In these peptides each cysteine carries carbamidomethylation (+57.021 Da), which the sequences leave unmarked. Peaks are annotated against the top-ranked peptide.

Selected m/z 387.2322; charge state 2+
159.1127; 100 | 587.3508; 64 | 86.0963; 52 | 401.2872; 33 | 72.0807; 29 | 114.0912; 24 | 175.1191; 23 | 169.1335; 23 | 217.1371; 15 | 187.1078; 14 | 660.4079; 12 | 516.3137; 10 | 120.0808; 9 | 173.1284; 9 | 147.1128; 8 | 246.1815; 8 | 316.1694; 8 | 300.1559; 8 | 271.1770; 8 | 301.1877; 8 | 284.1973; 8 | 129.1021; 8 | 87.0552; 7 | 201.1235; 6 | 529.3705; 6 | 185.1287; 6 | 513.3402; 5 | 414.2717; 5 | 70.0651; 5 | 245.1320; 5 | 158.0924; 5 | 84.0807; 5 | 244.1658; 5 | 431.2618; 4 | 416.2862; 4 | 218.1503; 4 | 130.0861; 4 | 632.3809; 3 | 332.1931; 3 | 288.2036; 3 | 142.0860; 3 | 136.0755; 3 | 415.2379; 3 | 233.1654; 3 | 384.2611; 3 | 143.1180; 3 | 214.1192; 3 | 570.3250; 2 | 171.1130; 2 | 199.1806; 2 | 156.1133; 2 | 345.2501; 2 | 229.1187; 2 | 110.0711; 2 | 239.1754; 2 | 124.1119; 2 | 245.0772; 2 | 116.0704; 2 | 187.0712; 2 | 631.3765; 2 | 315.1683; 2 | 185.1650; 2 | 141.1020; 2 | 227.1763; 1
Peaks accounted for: y1+ +R at 175.1191; y2+ +L at 288.2036; y3+ +L at 401.2872; y4+ +D at 516.3137; y5+ +A at 587.3508; b2+ +SV at 187.1078; y1-NH3+ at 158.0924; y2-NH3+ at 271.1770; y3-NH3+ at 384.2611; y5-NH3+ at 570.3250; a2+ at 159.1127; VA-CO internal at 143.1180; VA internal at 171.1130; AD internal at 187.0712; LL-CO internal at 199.1806; DL-CO internal at 201.1235; LL internal at 227.1763; DL internal at 229.1187; ADL internal at 300.1559; V immonium at 72.0807; L/I immonium at 86.0963
ID: SVADLLR (confidence 90%)
PTMs: none | Chemical formula: C33H60N10O11 | Matched intensity: 60% | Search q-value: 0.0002

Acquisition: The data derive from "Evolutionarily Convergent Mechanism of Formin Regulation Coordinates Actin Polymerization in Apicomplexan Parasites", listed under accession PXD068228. This one is from Toxoplasma gondii ME49. Recorded for this sample: strain: ME49; extract: in-gel tryptic digest. Enzyme used for proteolysis: trypsin. Tandem mass spectra were obtained on Orbitrap Eclipse.